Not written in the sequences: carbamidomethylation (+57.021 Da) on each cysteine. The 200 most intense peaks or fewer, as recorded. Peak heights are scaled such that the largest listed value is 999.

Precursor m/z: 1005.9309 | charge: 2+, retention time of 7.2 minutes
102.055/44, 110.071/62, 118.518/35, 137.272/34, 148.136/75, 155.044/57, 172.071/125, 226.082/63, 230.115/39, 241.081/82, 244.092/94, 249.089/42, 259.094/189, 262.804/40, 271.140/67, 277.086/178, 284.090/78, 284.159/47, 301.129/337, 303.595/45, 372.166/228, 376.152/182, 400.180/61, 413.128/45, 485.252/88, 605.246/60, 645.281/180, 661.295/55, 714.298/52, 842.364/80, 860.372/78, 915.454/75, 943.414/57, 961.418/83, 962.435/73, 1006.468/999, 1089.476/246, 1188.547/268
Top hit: YHALCSQTQVM(ox)EVGNEE
Certainty: 0.99
Other possibilities: n/a
Modifications: oxidation on M11 | Error: +0.7 ppm | Explained intensity: 61%
Peaks accounted for: imm E at 102.055; imm H at 110.071; int GN at 172.071; int NE-H2O at 226.082; int QT at 230.115; int NE at 244.092; int M(ox)E-CO at 249.089; y2-H2O at 259.094; int VGN at 271.140; int M(ox)E at 277.086; b2 at 301.129; b3 at 372.166; int VM(ox)E at 376.152; int EVGN at 400.180; b4 at 485.252; b5 at 645.281; b6-H2O at 714.298; b7-H2O at 842.364; b7 at 860.372; b8-H2O at 943.414; b8 at 961.418; b9 at 1089.476; b10 at 1188.547

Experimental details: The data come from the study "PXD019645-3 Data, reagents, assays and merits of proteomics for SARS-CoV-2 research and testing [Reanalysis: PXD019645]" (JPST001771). Digestion enzyme: trypsin. Acquired on Orbitrap Fusion Lumos.